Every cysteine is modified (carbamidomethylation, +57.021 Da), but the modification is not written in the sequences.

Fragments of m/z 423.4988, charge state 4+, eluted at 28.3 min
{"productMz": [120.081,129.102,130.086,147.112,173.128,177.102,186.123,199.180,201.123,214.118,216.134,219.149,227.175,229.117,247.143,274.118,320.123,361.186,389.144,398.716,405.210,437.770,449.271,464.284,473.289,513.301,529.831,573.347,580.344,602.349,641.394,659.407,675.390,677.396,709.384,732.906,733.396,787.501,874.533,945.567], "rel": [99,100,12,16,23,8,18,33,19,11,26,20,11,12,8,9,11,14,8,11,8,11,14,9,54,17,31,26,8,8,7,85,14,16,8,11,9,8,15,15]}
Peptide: ILDGFSLASKPLSSKK, probability 0.99
Modified residues: none | Formula: C77H131N19O23 | Cleavages seen: 10 of 15 | Organism: Homo sapiens
Annotation:
120.081: imm. F
129.102: y1-H2O
130.086: y1-NH3
147.112: y1
173.128: SL-CO internal
199.180: a2
201.123: SL internal
216.134: y4-H2O++
227.175: b2
229.117: LD internal
320.123: DGF internal
405.210: GFSL internal
437.770: y8++
449.271: y4
464.284: y9-H2O++
473.289: y9++
513.301: PLSSK internal
529.831: y10++
573.347: y11++
641.394: y6-H2O
659.407: y6
675.390: y13++
732.906: y14++
787.501: y7
874.533: y8
945.567: y9

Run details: Source organism: Homo sapiens. Sample details: strain: HEK293T; material: cells. enzyme=trypsin. Precursor fragmentation: HCD.